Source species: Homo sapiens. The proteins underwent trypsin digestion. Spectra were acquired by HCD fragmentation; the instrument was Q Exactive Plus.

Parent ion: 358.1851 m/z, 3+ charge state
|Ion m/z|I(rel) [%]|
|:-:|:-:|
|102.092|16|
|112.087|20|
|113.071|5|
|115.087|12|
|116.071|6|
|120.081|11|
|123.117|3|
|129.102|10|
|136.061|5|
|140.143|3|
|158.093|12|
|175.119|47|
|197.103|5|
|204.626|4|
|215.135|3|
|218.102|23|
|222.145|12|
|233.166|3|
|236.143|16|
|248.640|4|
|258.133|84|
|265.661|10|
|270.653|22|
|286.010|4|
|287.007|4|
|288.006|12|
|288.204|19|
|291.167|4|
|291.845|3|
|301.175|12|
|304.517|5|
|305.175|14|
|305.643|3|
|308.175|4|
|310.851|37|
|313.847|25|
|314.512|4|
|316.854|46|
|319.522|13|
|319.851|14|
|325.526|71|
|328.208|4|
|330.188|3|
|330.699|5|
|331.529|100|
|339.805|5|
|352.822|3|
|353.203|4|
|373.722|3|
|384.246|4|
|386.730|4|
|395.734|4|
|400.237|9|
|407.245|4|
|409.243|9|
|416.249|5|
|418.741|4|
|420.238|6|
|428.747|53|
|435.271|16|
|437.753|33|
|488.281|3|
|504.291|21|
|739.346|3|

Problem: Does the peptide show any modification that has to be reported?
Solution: Yes. Modification entry: phosphorylation on S5.

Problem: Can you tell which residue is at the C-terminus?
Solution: Arginine, written R.

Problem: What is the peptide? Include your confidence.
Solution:
  TGRRS[Phospho]FLR	90%
  T[Phospho]GRRSFLR	5%
The doubt is over which residue is modified.

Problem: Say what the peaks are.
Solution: 112.087 (imm R-NH3), 120.081 (imm F), 158.093 (b3(2+)), 175.119 (y1), 236.143 (b4(2+)), 270.653 (b5-H3PO4(2+)), 288.204 (y2), 325.526 (parent-H3PO4(3+)), 330.699 (y5-H3PO4(2+)), 435.271 (y3), 504.291 (y4-H3PO4)